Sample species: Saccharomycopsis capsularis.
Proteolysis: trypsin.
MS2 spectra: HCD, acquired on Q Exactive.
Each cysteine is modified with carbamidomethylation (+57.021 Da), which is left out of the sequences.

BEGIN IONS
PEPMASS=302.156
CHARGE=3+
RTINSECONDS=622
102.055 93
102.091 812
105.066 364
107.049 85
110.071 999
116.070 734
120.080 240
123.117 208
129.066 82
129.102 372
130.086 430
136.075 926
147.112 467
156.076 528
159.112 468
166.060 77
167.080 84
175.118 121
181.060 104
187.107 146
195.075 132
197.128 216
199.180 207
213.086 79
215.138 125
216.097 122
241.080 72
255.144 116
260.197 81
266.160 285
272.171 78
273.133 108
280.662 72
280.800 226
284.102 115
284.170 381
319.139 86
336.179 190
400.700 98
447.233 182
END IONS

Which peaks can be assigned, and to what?
110.071	imm H
136.075	imm Y
147.112	y1
130.086	y1-NH3
284.170	y2
129.102	y1-H2O
266.160	y2-H2O
336.179	y5-H2O++
447.233	y3
216.097	b2
102.055	imm E
280.662	y4++

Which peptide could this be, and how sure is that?
NTEIYHK [high, 98%]